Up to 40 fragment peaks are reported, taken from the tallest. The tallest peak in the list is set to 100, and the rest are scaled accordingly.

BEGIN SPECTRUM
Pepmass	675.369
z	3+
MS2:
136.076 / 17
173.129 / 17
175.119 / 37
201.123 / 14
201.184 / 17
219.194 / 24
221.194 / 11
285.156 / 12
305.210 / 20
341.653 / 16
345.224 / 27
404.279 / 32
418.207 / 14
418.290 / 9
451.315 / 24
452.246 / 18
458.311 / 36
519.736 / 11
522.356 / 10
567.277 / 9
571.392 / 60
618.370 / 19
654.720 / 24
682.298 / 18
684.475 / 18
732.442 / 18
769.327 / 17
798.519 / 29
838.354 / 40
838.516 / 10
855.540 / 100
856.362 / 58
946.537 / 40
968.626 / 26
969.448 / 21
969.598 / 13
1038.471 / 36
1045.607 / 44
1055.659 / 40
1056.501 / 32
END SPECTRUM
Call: [iTRAQ8plex]-M[Oxidation]DDSSLSLGNIILGLR, 99%
Calculated monoisotopic mass: 2023.0926 Da; Bond coverage: 14 of 15; Protein match: Uncharacterized protein (PTTT1_LOCUS112, A0A8J9SCK7); Position in protein: 148-163; Organism: Phaeodactylum tricornutum; Precursor neutral mass: 2023.085 Da; Order not shown by the fragments: G14-L15
Peak assignments: internal-SL-28 (173.129), y1 (175.119), internal-SL (201.123), internal-LGN (285.156), cleaved tag (305.210), y3 (345.224), b1 (452.246), y4 (458.311), b2 (567.277), y5 (571.392), b3 (682.298), y6 (684.475), b4 (769.327), y7 (798.519), b5-18 (838.354), y8-17 (838.516), y8 (855.540), b5 (856.362), y9 (968.626), b6 (969.448), b7-18 (1038.471), y10 (1055.659)

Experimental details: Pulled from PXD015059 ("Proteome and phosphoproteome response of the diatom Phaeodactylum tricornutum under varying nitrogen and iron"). This sample is of Phaeodactylum tricornutum origin. Sample details: material: cells. The proteins underwent trypsin digestion. Spectra from LTQ Orbitrap Velos.